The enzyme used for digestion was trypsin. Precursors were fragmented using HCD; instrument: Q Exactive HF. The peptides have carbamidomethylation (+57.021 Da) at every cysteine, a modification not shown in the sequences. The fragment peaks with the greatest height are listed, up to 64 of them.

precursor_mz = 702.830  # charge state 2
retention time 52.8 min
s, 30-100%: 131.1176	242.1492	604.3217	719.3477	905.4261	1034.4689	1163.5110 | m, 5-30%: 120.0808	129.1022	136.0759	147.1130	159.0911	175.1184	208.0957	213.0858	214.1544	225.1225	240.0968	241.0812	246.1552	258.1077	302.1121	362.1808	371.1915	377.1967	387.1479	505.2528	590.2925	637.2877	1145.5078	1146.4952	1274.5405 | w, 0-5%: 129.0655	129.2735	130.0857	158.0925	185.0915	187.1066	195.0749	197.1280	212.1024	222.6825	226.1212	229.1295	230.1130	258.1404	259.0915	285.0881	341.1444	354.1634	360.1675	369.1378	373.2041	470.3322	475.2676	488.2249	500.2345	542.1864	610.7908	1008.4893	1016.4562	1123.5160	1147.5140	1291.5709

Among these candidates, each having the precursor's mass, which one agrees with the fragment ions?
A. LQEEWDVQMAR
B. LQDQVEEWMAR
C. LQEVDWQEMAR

LQEEWDVQMAR, labeled A. Ion types: b and y; matched: 13 for A, 6 for B and 8 for C.

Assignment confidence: secure, 99%
Assignments:
- 175.1184: y1
- 246.1552: y2
- 377.1967: y3
- 505.2528: y4
- 604.3217: y5
- 719.3477: y6
- 905.4261: y7
- 1034.4689: y8
- 1163.5110: y9
- 1291.5709: y10
- 242.1492: b2
- 371.1915: b3
- 500.2345: b4
- 158.0925: y1-NH3
- 229.1295: y2-NH3
- 360.1675: y3-NH3
- 488.2249: y4-NH3
- 1016.4562: y8-H2O
- 1145.5078: y9-H2O
- 1146.4952: y9-NH3
- 1274.5405: y10-NH3
- 637.2877: y10-H2O++
- 225.1225: b2-NH3
- 354.1634: b3-NH3
- 214.1544: a2
- 230.1130: int. QE-CO
- 240.0968: int. QE-H2O
- 241.0812: int. EE-H2O
- 258.1077: int. QE
- 259.0915: int. EE
- 302.1121: int. WD
- 369.1378: int. QEE-H2O
- 387.1479: int. QEE
- 159.0911: imm W